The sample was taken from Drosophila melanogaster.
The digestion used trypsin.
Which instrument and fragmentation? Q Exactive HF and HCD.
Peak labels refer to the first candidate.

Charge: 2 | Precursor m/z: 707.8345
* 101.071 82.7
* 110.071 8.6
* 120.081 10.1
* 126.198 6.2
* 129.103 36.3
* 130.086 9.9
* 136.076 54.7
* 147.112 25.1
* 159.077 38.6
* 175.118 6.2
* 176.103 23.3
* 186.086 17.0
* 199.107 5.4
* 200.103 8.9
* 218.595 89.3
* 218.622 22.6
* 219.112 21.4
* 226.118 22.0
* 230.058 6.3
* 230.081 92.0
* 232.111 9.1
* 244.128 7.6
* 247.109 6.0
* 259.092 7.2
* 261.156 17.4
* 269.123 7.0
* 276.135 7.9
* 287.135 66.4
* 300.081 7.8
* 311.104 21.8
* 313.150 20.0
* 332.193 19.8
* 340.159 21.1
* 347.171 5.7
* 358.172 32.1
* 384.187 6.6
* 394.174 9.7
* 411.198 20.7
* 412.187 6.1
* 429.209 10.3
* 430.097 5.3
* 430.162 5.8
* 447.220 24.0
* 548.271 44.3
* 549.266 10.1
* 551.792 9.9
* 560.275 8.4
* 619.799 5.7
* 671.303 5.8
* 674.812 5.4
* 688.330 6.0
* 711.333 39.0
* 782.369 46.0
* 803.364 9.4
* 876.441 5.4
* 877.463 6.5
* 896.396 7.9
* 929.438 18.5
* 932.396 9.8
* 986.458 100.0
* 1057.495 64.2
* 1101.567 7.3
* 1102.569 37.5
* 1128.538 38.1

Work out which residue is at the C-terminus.
That is lysine (K).

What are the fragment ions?
y1 +K (147.112), y2 +N (261.156), y3 +A (332.193), y4 +D (447.220), y5 +T (548.271), y6 +Y (711.333), y7 +A (782.369), y8 +F (929.438), y9 +G (986.458), y10 +A (1057.495), y11 +A (1128.538), b2 +TG (159.077), b3 +Q (287.135), b4 +A (358.172), b5 +A (429.209), y1-H2O (129.103), y1-NH3 (130.086), y2-NH3 (244.128), y12-H2O(2+) (619.799), b3-H2O (269.123), b4-H2O (340.159), b5-H2O (411.198), b5-NH3 (412.187), int(GQ) (186.086), int(QA) (200.103), int(FA) (219.112), int(AGF) (276.135), int(AAGF) (347.171), imm. Q (101.071), imm. F (120.081), imm. Y (136.076)

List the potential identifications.
TGQAAGFAYTDANK, probability 99%

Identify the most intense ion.
m/z 986.458 = y9; the last 9 residues (GFAYTDANK), charge 1+.